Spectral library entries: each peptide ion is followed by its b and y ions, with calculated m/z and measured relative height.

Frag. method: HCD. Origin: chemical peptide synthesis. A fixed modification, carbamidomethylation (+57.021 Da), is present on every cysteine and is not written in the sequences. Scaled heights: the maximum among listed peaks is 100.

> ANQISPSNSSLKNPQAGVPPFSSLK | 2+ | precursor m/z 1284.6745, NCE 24
775.435: 100 y7
931.525: 9 y9
1028.047: 18 y20++
1071.563: 18 y21++
1227.673: 27 y12
1341.676: 27 b13
1793.914: 36 b18

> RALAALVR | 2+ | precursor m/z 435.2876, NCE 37
175.119: 100 y1
228.146: 3 b2
242.156: 1 b5++
274.187: 5 y2
341.230: 2 b3
387.271: 4 y3
412.267: 12 b4
458.309: 11 y4
483.304: 66 b5
529.346: 24 y5
596.388: 72 b6
642.430: 33 y6
695.456: 13 b7
713.467: 43 y7

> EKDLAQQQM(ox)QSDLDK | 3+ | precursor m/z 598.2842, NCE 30
147.113: 34 y1
258.145: 12 b2
262.140: 50 y2
343.179: 3 b6++
353.174: 6 y6++
373.172: 19 b3
375.224: 33 y3
407.209: 13 b7++
426.692: 20 y7++
471.238: 5 b8++
486.256: 18 b4
490.251: 34 y4
490.721: 15 y8++
544.756: 9 b9++
554.751: 14 y9++
557.293: 24 b5
577.283: 100 y5
618.780: 15 y10++
654.298: 8 y11++
685.352: 25 b6
705.341: 80 y6
813.410: 18 b7
832.401: 2 y14++
852.377: 94 y7
941.469: 6 b8
980.435: 33 y8
1108.494: 13 y9

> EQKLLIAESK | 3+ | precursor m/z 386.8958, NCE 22
147.113: 4 y1
217.616: 8 y4++
234.145: 29 y2
274.158: 16 y5++
306.689: 2 b5++
330.700: 1 y6++
363.187: 12 y3
386.203: 3 b3
434.225: 100 y4
451.289: 5 y8++
463.271: 8 b8++
499.287: 6 b4
547.309: 48 y5
612.372: 9 b5
660.393: 5 y6

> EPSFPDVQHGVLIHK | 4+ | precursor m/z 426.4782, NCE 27
147.113: 10 y1
284.172: 10 y2
397.256: 4 y3
402.248: 7 y7++
414.903: 100 y11+++
461.203: 4 b4
463.926: 4 y12+++
466.277: 4 y8++
510.340: 5 y4
515.811: 12 y9++
573.325: 30 y10++
609.408: 1 y5
621.851: 43 y11++
666.430: 12 y6
803.489: 5 y7

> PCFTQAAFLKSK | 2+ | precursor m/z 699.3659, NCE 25
147.113: 17 y1
234.145: 47 y2
258.091: 100 b2
362.240: 32 y3
405.159: 37 b3
475.324: 20 y4
506.207: 16 b4
570.824: 6 y10++
582.797: 4 b10++
622.392: 22 y5
626.313: 20 b11++
634.265: 18 b5
650.840: 73 y11++
693.429: 27 y6
705.302: 16 b6
764.466: 35 y7
776.340: 18 b7
892.525: 28 y8
923.408: 21 b8
993.573: 55 y9
1036.492: 24 b9
1140.641: 95 y10
1164.587: 9 b10
1251.619: 3 b11
1300.672: 18 y11

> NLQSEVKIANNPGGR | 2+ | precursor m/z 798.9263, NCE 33
175.119: 4 y1
228.134: 17 b2
232.140: 2 y2
289.162: 2 y3
356.193: 21 b3
386.215: 23 y4
443.225: 6 b4
463.762: 4 y9++
500.258: 8 y5
513.296: 3 y10++
572.267: 7 b5
577.817: 1 y11++
614.300: 14 y6
621.333: 7 y12++
671.336: 4 b6
685.338: 60 y7
741.905: 7 y14++
798.422: 54 y8
799.431: 100 b7
912.515: 7 b8
926.517: 49 y9
983.552: 3 b9
1025.585: 28 y10
1154.628: 14 y11
1211.638: 2 b11
1241.660: 37 y12
1369.718: 11 y13

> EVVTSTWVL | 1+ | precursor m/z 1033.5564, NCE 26
229.118: 16 b2
231.170: 3 y2
328.187: 23 b3
417.250: 9 y3
429.234: 47 b4
516.266: 17 b5
617.314: 38 b6
706.377: 16 y6
803.393: 100 b7
805.445: 6 y7
902.462: 70 b8

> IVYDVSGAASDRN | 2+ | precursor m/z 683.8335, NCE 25
133.061: 1 y1
213.160: 85 b2
289.162: 6 y2
376.223: 10 b3
404.189: 6 y3
438.712: 4 y9++
491.250: 43 b4
562.258: 25 y5
577.757: 30 y11++
590.318: 19 b5
617.807: 3 b12++
627.291: 3 y12++
633.295: 14 y6
677.350: 6 b6
690.317: 49 y7
734.372: 2 b7
777.349: 100 y8
805.409: 4 b8
876.417: 24 y9
991.444: 27 y10
1154.507: 63 y11
1253.576: 3 y12

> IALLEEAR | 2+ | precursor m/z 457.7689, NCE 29
175.119: 4 y1
185.128: 58 b2
246.156: 16 y2
298.213: 17 b3
309.166: 2 y5++
365.708: 5 y6++
375.199: 12 y3
504.241: 56 y4
617.325: 73 y5
730.409: 100 y6
801.446: 64 y7